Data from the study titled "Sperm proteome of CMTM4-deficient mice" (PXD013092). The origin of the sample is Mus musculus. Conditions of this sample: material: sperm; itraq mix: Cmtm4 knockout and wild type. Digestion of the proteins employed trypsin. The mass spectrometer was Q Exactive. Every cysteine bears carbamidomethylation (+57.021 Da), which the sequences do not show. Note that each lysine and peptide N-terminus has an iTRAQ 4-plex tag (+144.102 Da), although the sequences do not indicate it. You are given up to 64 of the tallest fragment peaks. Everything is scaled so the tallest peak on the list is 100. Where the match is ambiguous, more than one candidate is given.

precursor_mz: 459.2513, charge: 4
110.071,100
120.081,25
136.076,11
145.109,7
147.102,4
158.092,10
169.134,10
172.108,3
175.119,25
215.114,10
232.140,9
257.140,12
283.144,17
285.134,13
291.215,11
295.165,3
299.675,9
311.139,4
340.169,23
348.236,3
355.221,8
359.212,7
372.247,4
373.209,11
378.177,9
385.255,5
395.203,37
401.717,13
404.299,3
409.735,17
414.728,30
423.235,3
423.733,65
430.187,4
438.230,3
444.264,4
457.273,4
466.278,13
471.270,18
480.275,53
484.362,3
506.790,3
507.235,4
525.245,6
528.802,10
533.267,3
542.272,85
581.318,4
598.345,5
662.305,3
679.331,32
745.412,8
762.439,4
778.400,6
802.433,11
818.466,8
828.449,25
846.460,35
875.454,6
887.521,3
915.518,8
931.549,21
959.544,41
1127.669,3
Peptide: ARPEFTLPVHFYGR 0.99
Mods: only the fixed ones; Chemical formula: C84[13C]3H128N23[15N]O20; Theoretical neutral mass: 1832.9808 Da; Precursor error: -2.5 ppm; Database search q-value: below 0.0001; Precursor neutral mass: 1832.976 Da
Marked peaks:
  175.119 y_1+
  232.140 y_2+
  395.203 y_3+
  542.272 y_4+
  679.331 y_5+
  340.169 y_5++
  778.400 y_6+
  875.454 y_7+
  438.230 y_7++
  372.247 b_2+
  598.345 b_4+
  299.675 b_4++
  745.412 b_5+
  373.209 b_5++
  846.460 b_6+
  423.733 b_6++
  959.544 b_7+
  480.275 b_7++
  528.802 b_8++
  158.092 y_1-NH3+
  215.114 y_2-NH3+
  378.177 y_3-NH3+
  525.245 y_4-NH3+
  662.305 y_5-NH3+
  355.221 b_2-NH3+
  581.318 b_4-NH3+
  828.449 b_6-H2O+
  414.728 b_6-H2O++
  471.270 b_7-H2O++
  818.466 a_6+
  931.549 a_7+
  257.140 int. HF-CO
  283.144 int. FY-CO
  285.134 int. HF
  311.139 int. FY
  110.071 immonium H
  120.081 immonium F
  136.076 immonium Y
  145.109 whole tag